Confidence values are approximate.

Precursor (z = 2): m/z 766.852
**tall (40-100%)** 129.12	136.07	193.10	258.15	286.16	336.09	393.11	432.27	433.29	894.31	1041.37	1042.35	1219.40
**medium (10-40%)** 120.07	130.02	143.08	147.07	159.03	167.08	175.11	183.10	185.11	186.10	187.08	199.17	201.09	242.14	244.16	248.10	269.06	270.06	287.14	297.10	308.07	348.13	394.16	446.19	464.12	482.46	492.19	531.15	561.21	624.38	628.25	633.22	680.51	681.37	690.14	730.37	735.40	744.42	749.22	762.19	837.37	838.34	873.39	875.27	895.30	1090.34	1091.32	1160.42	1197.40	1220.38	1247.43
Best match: [+57.0215]-YDGVFGFEEPSTK
Probability correct: 55%
Close rivals: YD[+57.0215]GVFGFEEPSTK, probability 15%
The fragments leave the site open.
Measured neutral mass: 1531.689 Da
Ion assignments, assuming the first:
120.07 imm. F
129.12 y1-H2O
136.07 imm. Y
147.07 y1
193.10 a1
248.10 y2
308.07 a2
336.09 b2
393.11 b3
394.16 b3 iso1
432.27 y4
464.12 a4
492.19 b4
561.21 y5
690.14 y6
837.37 y7
894.31 y8
895.30 y8 iso1
1041.37 y9
1042.35 y9 iso1
1197.40 y11

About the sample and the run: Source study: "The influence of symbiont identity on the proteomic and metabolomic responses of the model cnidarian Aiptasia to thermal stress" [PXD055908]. The sample was sourced from Exaiptasia diaphana. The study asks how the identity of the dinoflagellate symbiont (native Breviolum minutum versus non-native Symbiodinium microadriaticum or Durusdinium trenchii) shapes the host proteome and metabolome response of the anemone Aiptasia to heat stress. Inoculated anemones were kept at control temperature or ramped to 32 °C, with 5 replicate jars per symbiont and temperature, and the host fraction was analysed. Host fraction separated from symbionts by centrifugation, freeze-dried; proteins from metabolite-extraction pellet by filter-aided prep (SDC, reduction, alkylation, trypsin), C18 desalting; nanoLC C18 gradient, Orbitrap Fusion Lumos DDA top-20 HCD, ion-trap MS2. Conditions of this sample: material: host tissue fraction (symbionts removed). Digestion protease: trypsin. The mass spectrometer used was Orbitrap Fusion Lumos, with HCD as the fragmentation method. Expect fragment mass errors of up to 0.5 m/z.